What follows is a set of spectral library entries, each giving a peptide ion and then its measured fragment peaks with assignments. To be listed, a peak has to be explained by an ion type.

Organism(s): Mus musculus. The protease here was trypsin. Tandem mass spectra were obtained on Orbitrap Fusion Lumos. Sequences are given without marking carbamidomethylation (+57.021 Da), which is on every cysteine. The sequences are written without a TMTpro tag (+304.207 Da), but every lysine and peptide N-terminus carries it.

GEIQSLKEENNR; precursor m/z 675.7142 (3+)
<peak mz="101.071" i="18"/> immonium Q
<peak mz="112.087" i="19"/> immonium R-17
<peak mz="175.120" i="73"/> y_1
<peak mz="272.136" i="24"/> y_2-17
<peak mz="289.162" i="16"/> y_2
<peak mz="305.214" i="44"/> intact tag
<peak mz="362.238" i="33"/> b_1
<peak mz="386.181" i="15"/> y_3-17
<peak mz="403.208" i="70"/> y_3
<peak mz="463.284" i="22"/> a_2
<peak mz="491.279" i="100"/> b_2
<peak mz="532.251" i="64"/> y_4
<peak mz="604.367" i="58"/> b_3
<peak mz="661.292" i="34"/> y_5
<peak mz="682.923" i="21"/> b_7(2+)
<peak mz="732.427" i="50"/> b_4
<peak mz="819.458" i="38"/> b_5
<peak mz="1093.613" i="25"/> y_6
<peak mz="1293.727" i="35"/> y_8
<peak mz="1421.784" i="17"/> y_9
Probability correct: 99%

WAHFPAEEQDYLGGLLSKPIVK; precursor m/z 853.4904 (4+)
<peak mz="110.072" i="100"/> immonium H
<peak mz="120.081" i="34"/> immonium F
<peak mz="136.076" i="41"/> immonium Y
<peak mz="141.103" i="8"/> internal-PA-28
<peak mz="169.098" i="12"/> internal-PA
<peak mz="298.142" i="15"/> internal-PAE
<peak mz="305.215" i="20"/> intact tag
<peak mz="350.200" i="31"/> b_3(2+)
<peak mz="423.736" i="14"/> b_4(2+)
<peak mz="427.186" i="9"/> internal-PAEE
<peak mz="451.323" i="43"/> y_1
<peak mz="491.297" i="19"/> b_1
<peak mz="550.398" i="19"/> y_2
<peak mz="562.333" i="44"/> b_2
<peak mz="572.307" i="11"/> b_7(2+)
<peak mz="636.826" i="9"/> b_8(2+)
<peak mz="640.438" i="8"/> y_6(2+)
<peak mz="670.270" i="18"/> internal-PAEEQD
<peak mz="671.399" i="15"/> a_3
<peak mz="699.393" i="54"/> b_3
<peak mz="758.367" i="34"/> b_10(2+)
<peak mz="760.529" i="55"/> y_4
<peak mz="810.548" i="11"/> y_10(2+)
<peak mz="846.471" i="44"/> b_4
Probability correct: 99%

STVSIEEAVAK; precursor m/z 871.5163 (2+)
<peak mz="305.216" i="48"/> intact tag
<peak mz="364.255" i="9"/> a_1
<peak mz="392.248" i="47"/> b_1
<peak mz="451.323" i="94"/> y_1
<peak mz="465.300" i="16"/> a_2
<peak mz="493.296" i="59"/> b_2
<peak mz="522.359" i="95"/> y_2
<peak mz="564.369" i="31"/> a_3
<peak mz="574.353" i="17"/> b_3-18
<peak mz="592.364" i="71"/> b_3
<peak mz="621.428" i="51"/> y_3
<peak mz="651.401" i="10"/> a_4
<peak mz="661.386" i="31"/> b_4-18
<peak mz="679.398" i="98"/> b_4
<peak mz="692.467" i="42"/> y_4
<peak mz="764.485" i="12"/> a_5
<peak mz="774.474" i="27"/> b_5-18
<peak mz="792.481" i="46"/> b_5
<peak mz="821.511" i="26"/> y_5
<peak mz="862.508" i="8"/> p-18(2+)
<peak mz="921.524" i="74"/> b_6
<peak mz="950.552" i="38"/> y_6
<peak mz="1022.580" i="13"/> a_7
<peak mz="1050.566" i="95"/> b_7
<peak mz="1063.641" i="13"/> y_7
<peak mz="1093.609" i="10"/> a_8
<peak mz="1121.606" i="100"/> b_8
<peak mz="1150.671" i="21"/> y_8
<peak mz="1220.676" i="43"/> b_9
<peak mz="1291.709" i="17"/> b_10
Probability correct: 99%

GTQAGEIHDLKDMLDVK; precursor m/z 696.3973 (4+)
<peak mz="102.055" i="21"/> immonium E
<peak mz="110.072" i="74"/> immonium H
<peak mz="253.094" i="14"/> internal-HD
<peak mz="305.216" i="18"/> intact tag
<peak mz="362.236" i="7"/> b_1
<peak mz="366.179" i="7"/> internal-IHD
<peak mz="451.323" i="39"/> y_1
<peak mz="463.284" i="12"/> b_2
<peak mz="549.803" i="8"/> b_8(2+)
<peak mz="550.392" i="33"/> y_2
<peak mz="591.345" i="34"/> b_3
<peak mz="607.313" i="30"/> b_9(2+)
<peak mz="625.351" i="19"/> b_12(3+)
<peak mz="661.428" i="9"/> internal-DLK
<peak mz="662.379" i="19"/> b_4
<peak mz="665.422" i="27"/> y_3
<peak mz="719.404" i="29"/> b_5
<peak mz="728.941" i="12"/> y_7(2+)
<peak mz="745.065" i="7"/> b_15(3+)
<peak mz="776.451" i="12"/> internal-DLKD
<peak mz="778.510" i="15"/> y_4
<peak mz="785.483" i="15"/> y_8(2+)
<peak mz="820.451" i="18"/> a_6
<peak mz="842.997" i="18"/> y_9(2+)
<peak mz="848.448" i="100"/> b_6
<peak mz="909.543" i="15"/> y_5
<peak mz="933.539" i="7"/> a_7
<peak mz="961.533" i="32"/> b_7
<peak mz="1024.576" i="13"/> y_6
<peak mz="1213.627" i="8"/> b_9
Probability correct: 99%

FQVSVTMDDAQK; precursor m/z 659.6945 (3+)
<peak mz="101.071" i="27"/> immonium Q
<peak mz="104.054" i="21"/> immonium M
<peak mz="120.081" i="12"/> immonium F
<peak mz="159.114" i="11"/> internal-VS-28
<peak mz="183.113" i="8"/> internal-VT-18
<peak mz="187.109" i="9"/> internal-VS
<peak mz="201.126" i="7"/> internal-VT
<peak mz="231.061" i="7"/> internal-DD
<peak mz="247.074" i="6"/> internal-MD
<peak mz="281.684" i="9"/> y_2-17(2+)
<peak mz="305.215" i="36"/> intact tag
<peak mz="362.103" i="8"/> internal-MDD
<peak mz="451.323" i="100"/> y_1
<peak mz="552.350" i="8"/> a_2
<peak mz="562.361" i="24"/> y_2-17
<peak mz="579.381" i="24"/> y_2
<peak mz="580.343" i="89"/> b_2
<peak mz="650.419" i="13"/> y_3
<peak mz="679.412" i="46"/> b_3
<peak mz="748.434" i="44"/> b_4-18
<peak mz="765.446" i="11"/> y_4
<peak mz="766.442" i="47"/> b_4
<peak mz="847.504" i="9"/> b_5-18
<peak mz="865.511" i="15"/> b_5
<peak mz="880.481" i="13"/> y_5
<peak mz="948.546" i="13"/> b_6-18
<peak mz="966.552" i="6"/> b_6
Probability correct: 99%